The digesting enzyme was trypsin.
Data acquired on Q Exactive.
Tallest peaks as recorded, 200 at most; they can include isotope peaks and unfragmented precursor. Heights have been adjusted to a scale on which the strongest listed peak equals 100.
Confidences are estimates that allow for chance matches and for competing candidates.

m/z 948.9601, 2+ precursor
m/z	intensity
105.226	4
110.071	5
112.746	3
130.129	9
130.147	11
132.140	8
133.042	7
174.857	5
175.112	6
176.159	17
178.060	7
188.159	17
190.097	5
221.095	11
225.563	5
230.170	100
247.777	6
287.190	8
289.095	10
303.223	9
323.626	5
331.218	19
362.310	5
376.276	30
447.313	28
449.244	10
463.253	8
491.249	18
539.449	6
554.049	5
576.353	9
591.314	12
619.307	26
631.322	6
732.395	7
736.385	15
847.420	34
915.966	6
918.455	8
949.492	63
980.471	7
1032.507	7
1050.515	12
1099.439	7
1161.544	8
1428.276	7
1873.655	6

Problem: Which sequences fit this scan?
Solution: (+229.16)-TC(+57.02)QLDANEC(+57.02)EAK(+229.16) (very strong)

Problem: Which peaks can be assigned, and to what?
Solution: tag ion at 230.17; b5+ at 847.42; y1+ at 376.28; y2+ at 447.31; b3+ at 619.31; b1+ at 331.22; b2+ at 491.25; y4+ at 736.39; a3+ at 591.31; y7+ at 1050.52; tag reporter at 130.15; internal C(+57.02)Q at 289.10; tag reporter at 130.13; a1+ at 303.22; y3+ at 576.35; a2+ at 463.25; b6+ at 918.46; b8+ at 1161.54; imm. C(cam) at 133.04; b4+ at 732.40; b7+ at 1032.51